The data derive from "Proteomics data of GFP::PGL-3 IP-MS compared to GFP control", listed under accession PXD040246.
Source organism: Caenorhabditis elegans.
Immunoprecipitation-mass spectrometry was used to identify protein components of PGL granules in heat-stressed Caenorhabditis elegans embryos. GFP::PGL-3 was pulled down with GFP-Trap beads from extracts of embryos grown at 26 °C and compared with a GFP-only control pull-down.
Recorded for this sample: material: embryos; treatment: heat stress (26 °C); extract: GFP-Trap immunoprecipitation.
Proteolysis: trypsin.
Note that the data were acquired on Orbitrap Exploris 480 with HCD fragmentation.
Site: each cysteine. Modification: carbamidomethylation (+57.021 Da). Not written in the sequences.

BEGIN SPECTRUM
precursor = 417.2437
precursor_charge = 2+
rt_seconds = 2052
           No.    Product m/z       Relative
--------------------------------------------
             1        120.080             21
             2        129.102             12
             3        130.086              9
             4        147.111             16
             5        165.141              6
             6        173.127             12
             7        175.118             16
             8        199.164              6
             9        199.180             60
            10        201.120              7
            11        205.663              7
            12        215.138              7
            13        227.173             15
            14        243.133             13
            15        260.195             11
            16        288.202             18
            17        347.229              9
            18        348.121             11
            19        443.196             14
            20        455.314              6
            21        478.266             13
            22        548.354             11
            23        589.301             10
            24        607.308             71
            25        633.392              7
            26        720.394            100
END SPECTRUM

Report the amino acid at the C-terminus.
K, that is, lysine.

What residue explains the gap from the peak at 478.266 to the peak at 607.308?
The distance between the peaks is 129.042, which fits the residue mass of glutamate (E), 129.043.

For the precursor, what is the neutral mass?
In daltons, 832.473, from (m/z − 1.00728) × 2.

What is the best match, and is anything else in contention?
ILEMSIK (prob. 0.99)

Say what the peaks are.
129.102 y1-H2O, 130.086 y1-NH3, 147.111 y1, 173.127 internal-SI-CO, 199.180 a2, 201.120 internal-SI, 215.138 internal-LE-CO, 227.173 b2, 243.133 internal-LE, 260.195 y2, 347.229 y3, 348.121 internal-EMS, 478.266 y4, 589.301 y5-H2O, 607.308 y5, 720.394 y6